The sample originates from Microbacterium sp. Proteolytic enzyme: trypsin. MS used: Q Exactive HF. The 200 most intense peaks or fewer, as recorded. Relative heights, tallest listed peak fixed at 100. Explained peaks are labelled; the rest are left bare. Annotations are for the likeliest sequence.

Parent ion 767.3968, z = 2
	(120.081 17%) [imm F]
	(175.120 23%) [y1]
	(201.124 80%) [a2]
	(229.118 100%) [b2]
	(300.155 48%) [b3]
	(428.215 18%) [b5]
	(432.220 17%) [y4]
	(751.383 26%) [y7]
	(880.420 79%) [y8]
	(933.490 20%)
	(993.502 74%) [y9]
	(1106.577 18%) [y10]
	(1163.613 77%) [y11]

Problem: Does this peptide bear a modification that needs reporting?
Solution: Negative.

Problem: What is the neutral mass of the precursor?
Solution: 1532.779 Da; that is (m/z − 1.00728) times 2.

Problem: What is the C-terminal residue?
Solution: Arginine [R].

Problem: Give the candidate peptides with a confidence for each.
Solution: DIAAGLLEATFGAER
Estimated probability: 99%

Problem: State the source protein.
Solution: Flagellar motor switch protein FliG (fliG, A0AAD3ZYK3, Microbacterium maritypicum), residues 75 to 89.

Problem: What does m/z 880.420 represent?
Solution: m/z 880.420: y8, the last 8 residues (EATFGAER), charge 1+.